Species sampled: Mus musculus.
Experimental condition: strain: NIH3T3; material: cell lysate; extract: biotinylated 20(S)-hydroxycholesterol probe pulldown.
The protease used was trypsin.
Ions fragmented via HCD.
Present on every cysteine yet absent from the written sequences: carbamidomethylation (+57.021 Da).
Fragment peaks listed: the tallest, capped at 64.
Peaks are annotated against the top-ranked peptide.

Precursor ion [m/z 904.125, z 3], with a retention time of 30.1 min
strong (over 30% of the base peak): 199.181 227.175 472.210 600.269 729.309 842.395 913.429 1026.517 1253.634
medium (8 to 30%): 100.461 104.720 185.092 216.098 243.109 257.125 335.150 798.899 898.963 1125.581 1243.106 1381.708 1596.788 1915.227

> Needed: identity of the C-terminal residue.
Arginine (R)

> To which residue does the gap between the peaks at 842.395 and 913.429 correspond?
It works out to 71.034, which fits alanine (A) (residue mass 71.037).

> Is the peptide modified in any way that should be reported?
The answer is no.

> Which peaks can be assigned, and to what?
199.181 a2; 216.098 internal TN; 227.175 b2; 243.109 internal NQ; 257.125 internal QQ; 335.150 y2; 472.210 y3; 600.269 y4; 729.309 y5; 798.899 y13++; 842.395 y6; 898.963 y15++; 913.429 y7; 1026.517 y8; 1125.581 y9; 1253.634 y10; 1381.708 y11; 1596.788 y13

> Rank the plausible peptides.
LITTNQENSLSQQQVLALEQHCR
Confidence in the match: firm

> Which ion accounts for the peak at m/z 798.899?
The peak at m/z 798.899 is y13++: the last 13 residues (SQQQVLALEQHCR), charge 2+.